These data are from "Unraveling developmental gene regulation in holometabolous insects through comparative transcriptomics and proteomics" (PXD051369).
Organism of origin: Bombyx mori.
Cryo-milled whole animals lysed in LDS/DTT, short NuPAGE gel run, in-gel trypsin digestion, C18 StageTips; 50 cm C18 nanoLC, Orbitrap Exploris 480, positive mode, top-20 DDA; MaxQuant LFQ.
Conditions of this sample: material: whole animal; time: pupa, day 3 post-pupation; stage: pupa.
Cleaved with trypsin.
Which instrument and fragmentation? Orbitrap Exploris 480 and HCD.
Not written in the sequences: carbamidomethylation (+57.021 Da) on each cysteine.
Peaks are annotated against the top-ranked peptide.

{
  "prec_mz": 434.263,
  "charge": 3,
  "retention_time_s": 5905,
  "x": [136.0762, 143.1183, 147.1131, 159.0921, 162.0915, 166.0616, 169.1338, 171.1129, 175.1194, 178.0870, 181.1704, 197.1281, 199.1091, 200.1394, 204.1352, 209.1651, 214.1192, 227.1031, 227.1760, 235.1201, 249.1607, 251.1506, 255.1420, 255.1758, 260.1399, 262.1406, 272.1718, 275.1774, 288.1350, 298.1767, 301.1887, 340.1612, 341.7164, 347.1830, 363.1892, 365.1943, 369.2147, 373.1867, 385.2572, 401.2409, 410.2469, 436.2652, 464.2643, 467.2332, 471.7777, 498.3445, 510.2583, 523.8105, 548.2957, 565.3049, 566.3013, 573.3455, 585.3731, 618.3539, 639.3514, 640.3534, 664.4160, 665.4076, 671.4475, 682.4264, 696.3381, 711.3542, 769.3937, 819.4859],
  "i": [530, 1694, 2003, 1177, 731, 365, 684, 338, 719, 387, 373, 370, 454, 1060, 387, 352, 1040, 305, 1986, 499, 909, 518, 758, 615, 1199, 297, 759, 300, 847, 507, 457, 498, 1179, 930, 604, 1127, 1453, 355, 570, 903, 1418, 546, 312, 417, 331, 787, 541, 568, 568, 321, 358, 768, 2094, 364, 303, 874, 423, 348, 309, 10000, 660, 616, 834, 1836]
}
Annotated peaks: y1 (175.1194); y2 (272.1718); y3 (385.2572); y4 (498.3445); y5 (585.3731); y6 (682.4264); y6++ (341.7164); y7 (819.4859); y7++ (410.2469); y9++ (523.8105); y10++ (573.3455); b3 (369.2147); y6-H2O (664.4160); y7-H2O++ (401.2409); a2 (227.1760); int(VN) (214.1192); int(HP) (235.1201); int(IH) (251.1506); int(PSL) (298.1767); int(NIH) (365.1943); int(VNIH) (464.2643)
Ranked matches: {"(ac)-LVNIHPSLLPR": "90%"}
Modifications: acetylation on the N-terminus; Formula: C60H101N17O15; Theoretical neutral mass: 1299.7663 Da; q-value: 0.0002; Protein match: Trifunctional purine biosynthetic protein adenosine-3 (A0A8R1WJ54); Protein's organism: Bombyx mori; Neutral mass: 1299.767 Da; Residues whose order the peaks leave open: none